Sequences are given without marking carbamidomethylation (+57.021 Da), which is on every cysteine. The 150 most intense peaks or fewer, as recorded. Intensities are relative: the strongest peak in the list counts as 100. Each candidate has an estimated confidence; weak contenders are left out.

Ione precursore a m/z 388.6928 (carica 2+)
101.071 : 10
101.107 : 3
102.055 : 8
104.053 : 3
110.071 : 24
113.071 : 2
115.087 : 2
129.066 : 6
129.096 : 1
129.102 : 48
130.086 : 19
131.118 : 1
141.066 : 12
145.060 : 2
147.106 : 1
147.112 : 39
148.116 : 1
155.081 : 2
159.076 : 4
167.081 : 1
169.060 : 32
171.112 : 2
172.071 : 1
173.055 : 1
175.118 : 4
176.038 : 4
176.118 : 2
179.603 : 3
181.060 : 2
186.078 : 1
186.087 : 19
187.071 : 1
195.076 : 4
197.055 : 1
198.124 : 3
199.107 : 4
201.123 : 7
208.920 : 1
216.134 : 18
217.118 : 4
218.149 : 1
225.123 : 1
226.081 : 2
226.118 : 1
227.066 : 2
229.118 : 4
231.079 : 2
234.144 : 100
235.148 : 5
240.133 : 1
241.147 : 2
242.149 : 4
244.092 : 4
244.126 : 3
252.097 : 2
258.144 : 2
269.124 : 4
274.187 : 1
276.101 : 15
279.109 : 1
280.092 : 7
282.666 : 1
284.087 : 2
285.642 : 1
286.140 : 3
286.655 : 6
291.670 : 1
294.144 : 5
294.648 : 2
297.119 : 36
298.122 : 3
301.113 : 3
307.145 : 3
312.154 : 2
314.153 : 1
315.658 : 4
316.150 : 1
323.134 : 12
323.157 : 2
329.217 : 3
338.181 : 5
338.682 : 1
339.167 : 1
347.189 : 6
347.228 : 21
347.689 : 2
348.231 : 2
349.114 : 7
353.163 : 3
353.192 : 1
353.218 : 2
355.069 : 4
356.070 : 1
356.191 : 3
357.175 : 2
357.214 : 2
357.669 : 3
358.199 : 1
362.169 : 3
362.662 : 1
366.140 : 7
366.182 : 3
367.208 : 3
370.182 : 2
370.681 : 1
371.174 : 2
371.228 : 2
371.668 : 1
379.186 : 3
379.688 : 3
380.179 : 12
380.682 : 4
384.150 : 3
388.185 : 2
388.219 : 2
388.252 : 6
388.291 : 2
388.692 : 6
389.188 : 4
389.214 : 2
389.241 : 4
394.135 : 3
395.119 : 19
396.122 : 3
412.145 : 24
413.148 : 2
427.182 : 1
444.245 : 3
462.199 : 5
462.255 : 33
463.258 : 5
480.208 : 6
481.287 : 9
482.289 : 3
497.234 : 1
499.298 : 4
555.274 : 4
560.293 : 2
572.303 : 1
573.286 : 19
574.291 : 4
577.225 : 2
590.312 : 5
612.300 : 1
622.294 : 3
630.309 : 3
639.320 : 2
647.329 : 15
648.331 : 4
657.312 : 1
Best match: EGQDISK
Conf.: confident, 99%
Modified residues: none; Precursor error: -0.2 ppm; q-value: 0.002; Protein match: Titin (TTN, Q8WZ42); Position in protein: 31100-31106
Fragment matches: imm(Q) = 101.07 | imm(K) = 101.11 | a1 = 102.06 | y1-H2O = 129.10 | y1-NH3 = 130.09 | y1 = 147.11 | y1 M+1 = 148.12 | a2 = 159.08 | b2-H2O = 169.06 | int GQ = 186.09 | b2 = 187.07 | int IS = 201.12 | y2-H2O = 216.13 | y2-NH3 = 217.12 | int DI = 229.12 | y2 = 234.14 | y2 M+1 = 235.15 | int QD = 244.09 | y5-H2O^2 = 286.66 | b3-H2O = 297.12 | b3-H2O M+1 = 298.12 | int GQD = 301.11 | y6-NH3^2 = 315.66 | int DIS = 316.15 | y3-H2O = 329.22 | y3 = 347.23 | y3 M+1 = 348.23 | int QDI = 357.18 | p-NH3^2 = 380.18 | p-NH3^2 M+1 = 380.68 | p^2 = 388.69 | b4-H2O = 412.15 | b4-H2O M+1 = 413.15 | y4-H2O = 444.25 | y4 = 462.26 | y4 M+1 = 463.26 | y5-H2O = 572.30 | y5-NH3 = 573.29 | y5-NH3 M+1 = 574.29 | y5 = 590.31 | y6-NH3 = 630.31 | y6 = 647.33 | y6 M+1 = 648.33

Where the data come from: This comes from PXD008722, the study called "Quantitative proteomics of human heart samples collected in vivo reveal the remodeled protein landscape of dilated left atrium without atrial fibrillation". Source organism: Homo sapiens. Conditions of this sample: material: right atrium biopsy; clinical group: mitral valve regurgitation; fraction: 3. The proteins were cleaved with trypsin. Setup: Q Exactive, HCD.